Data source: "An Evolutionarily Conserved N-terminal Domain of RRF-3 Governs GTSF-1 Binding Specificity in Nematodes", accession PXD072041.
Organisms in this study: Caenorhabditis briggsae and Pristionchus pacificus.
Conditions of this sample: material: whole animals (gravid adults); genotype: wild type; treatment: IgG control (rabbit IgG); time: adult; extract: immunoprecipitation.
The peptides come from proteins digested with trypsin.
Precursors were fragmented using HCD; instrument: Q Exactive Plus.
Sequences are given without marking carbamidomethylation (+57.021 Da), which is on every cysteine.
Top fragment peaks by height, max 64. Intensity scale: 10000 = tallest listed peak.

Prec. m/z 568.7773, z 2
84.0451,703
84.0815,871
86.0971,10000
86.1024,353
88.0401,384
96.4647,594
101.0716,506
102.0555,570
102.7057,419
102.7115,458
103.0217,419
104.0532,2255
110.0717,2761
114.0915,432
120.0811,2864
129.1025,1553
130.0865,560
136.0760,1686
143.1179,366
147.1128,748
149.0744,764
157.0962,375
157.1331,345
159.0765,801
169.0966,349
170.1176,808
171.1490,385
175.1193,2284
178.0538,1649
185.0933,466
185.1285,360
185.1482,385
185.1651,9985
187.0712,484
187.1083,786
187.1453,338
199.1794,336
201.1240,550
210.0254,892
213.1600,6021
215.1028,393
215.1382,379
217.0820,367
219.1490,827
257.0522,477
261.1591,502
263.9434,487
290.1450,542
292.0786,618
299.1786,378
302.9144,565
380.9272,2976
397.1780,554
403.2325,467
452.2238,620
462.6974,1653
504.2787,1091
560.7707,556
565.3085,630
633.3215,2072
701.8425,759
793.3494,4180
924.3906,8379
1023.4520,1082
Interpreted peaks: 175.1193 y1 +R, 290.1450 y2 +D, 403.2325 y3 +L, 504.2787 y4 +T, 633.3215 y5 +E, 793.3494 y6 +C, 397.1780 y6^2+, 924.3906 y7 +M, 462.6974 y7^2+, 1023.4520 y8 +V, 213.1600 b2 +LV, 185.1651 a2, 187.1453 int. TL-CO, 215.1382 int. TL, 292.0786 int. MC, 84.0451 Imm-E-H2O, 86.0971 Imm-L/I, 88.0401 Imm-D, 102.0555 Imm-E, 104.0532 Imm-M
Candidate: LVMCETLDR - firm, 99%
Formula: C46H81N13O16S2 | Mass error: +3.1 ppm | Share of listed intensity explained: 61% | Bond coverage: 8 of 8 | Observed mass: 1135.540 Da | Stretches of unproven order: none